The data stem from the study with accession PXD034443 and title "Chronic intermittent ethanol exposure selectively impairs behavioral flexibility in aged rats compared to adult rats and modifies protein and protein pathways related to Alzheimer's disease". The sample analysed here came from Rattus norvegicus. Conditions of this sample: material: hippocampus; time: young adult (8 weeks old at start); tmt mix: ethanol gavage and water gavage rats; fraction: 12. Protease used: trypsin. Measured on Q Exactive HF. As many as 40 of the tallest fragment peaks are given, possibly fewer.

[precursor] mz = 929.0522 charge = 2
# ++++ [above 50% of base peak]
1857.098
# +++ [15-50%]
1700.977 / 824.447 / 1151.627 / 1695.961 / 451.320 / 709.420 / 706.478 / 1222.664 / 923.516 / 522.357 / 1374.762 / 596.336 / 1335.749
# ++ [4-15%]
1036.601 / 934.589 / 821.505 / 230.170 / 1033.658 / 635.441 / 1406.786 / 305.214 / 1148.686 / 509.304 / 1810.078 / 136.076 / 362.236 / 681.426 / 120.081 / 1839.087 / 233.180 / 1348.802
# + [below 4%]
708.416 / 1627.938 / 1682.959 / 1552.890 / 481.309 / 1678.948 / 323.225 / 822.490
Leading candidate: [TMTpro]-GFSIDVLDALAK[TMTpro] - 0.99
PTMs: a TMTpro tag on the N-terminus and a TMTpro tag on K12
Theoretical neutral mass: 1856.0904 Da
Precursor mass error: -0.3 ppm
Matched intensity: 75%
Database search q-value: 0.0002
Protein: Glutamate receptor ionotropic, delta-1 (Grid1, Q62640)
Residues: 465-476
Order not shown by the fragments: none
Peaks accounted for: 120.081 Imm-F; 305.214 intact tag; 362.236 b1; 451.320 y1; 481.309 a2; 509.304 b2; 522.357 y2; 596.336 b3; 635.441 y3; 681.426 a4; 706.478 y4; 709.420 b4; 821.505 y5; 824.447 b5; 923.516 b6; 934.589 y6; 1033.658 y7; 1036.601 b7; 1148.686 y8; 1151.627 b8; 1222.664 b9; 1335.749 b10; 1348.802 y10; 1406.786 b11; 1857.098 p